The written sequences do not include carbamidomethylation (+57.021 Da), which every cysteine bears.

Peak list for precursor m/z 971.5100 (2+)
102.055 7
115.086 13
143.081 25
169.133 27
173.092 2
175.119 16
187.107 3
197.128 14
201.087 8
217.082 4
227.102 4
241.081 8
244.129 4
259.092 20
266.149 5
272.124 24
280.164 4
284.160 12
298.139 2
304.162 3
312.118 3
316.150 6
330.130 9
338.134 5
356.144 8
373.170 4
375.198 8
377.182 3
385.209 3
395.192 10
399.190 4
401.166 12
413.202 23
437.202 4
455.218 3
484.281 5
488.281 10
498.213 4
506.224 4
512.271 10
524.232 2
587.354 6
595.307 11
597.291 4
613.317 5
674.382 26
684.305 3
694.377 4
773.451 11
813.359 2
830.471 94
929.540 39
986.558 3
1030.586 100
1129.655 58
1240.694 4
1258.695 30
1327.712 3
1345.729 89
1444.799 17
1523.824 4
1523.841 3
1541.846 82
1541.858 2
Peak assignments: imm. E at 102.055, a2 at 115.086, b2 at 143.081, int PV-CO at 169.133, int AE-CO at 173.092, y1 at 175.119, int VS at 187.107, int PV at 197.128, int AE at 201.087, int SE at 217.082, int EP at 227.102, int EE-H2O at 241.081, a3 at 244.129, int EE at 259.092, int PVS-H2O at 266.149, b3 at 272.124, int PVS at 284.160, int VSE-H2O at 298.139, y2 at 304.162, int AEE-H2O at 312.118, int VSE at 316.150, int AEE at 330.130, int EEP-H2O at 338.134, int EEP at 356.144, a4 at 373.170, y3 at 375.198, b4 at 401.166, int EPVS at 413.202, y4 at 488.281, b5 at 498.213, int PVSEV at 512.271, y5 at 587.354, b6 at 597.291, int PVSEVT at 613.317, y6 at 674.382, y7 at 773.451, b8 at 813.359, y8 at 830.471, y9 at 929.540, y10 at 1030.586, y11 at 1129.655, y12-H2O at 1240.694, y12 at 1258.695, y13-H2O at 1327.712, y13 at 1345.729, y14 at 1444.799, y15-H2O at 1523.841, y15 at 1541.858
Ranking: {"AAEEPVSEVTVGVSVLAER": "firm, 99%"}
Precursor mass error: -0.0 ppm; Explained intensity: 84%; Observed mass: 1941.005 Da

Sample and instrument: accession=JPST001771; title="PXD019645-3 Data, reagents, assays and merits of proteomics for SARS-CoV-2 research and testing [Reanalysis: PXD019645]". Experimental condition: material: cells. The protein sample was treated with trypsin for digestion. Tandem mass spectra were obtained on Orbitrap Fusion Lumos.